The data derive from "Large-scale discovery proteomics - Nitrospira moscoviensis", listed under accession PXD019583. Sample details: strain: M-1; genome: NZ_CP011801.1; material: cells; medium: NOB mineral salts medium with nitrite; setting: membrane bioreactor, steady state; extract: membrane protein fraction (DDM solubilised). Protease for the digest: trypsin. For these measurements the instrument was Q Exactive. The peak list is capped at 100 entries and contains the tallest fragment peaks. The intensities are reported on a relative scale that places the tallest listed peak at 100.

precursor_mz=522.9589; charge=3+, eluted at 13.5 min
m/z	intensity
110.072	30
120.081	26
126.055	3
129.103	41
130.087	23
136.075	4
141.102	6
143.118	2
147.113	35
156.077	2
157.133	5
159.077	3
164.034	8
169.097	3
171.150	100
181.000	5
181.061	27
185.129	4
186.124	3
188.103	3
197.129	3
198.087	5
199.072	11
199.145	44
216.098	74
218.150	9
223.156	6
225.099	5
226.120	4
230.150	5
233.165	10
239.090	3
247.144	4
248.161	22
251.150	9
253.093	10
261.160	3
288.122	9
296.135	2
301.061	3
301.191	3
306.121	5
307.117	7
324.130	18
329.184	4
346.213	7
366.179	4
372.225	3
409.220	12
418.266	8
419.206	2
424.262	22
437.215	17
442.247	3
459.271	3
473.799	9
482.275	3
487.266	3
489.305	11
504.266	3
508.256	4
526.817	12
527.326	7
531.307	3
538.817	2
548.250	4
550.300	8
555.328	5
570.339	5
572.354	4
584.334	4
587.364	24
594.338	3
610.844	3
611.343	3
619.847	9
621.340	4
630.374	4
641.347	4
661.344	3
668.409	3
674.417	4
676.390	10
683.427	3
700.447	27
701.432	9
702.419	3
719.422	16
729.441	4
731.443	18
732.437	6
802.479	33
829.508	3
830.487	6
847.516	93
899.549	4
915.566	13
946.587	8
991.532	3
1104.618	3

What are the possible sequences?
SQIADHLAGK[+57.0215]AGITK, probability 90%

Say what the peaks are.
* 147.113 = y1
* 248.161 = y2
* 418.266 = y4
* 489.305 = y5
* 674.417 = y6
* 731.443 = y7
* 802.479 = y8
* 915.566 = y9
* 526.817 = y10++
* 584.334 = y11++
* 619.847 = y12++
* 676.390 = y13++
* 216.098 = b2
* 329.184 = b3
* 129.103 = y1-H2O
* 130.087 = y1-NH3
* 230.150 = y2-H2O
* 610.844 = y12-H2O++
* 198.087 = b2-H2O
* 199.072 = b2-NH3
* 188.103 = a2
* 301.191 = a3
* 324.130 = int(ADH)
* 366.179 = int(DHL)
* 437.215 = int(IADH)
* 110.072 = Imm-H
* 611.343 = y12-H2O++ M+1

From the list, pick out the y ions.
y1, y2, y4, y5, y6, y7, y8, y9, y10, y11, y12 and y13.

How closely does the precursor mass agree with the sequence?
theoretical_mz=522.9581; error=+1.5 ppm.

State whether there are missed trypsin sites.
Zero missed sites.

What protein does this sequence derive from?
Viral histone-like protein (hupB, A0A0K2GIF8), residues 8 to 22.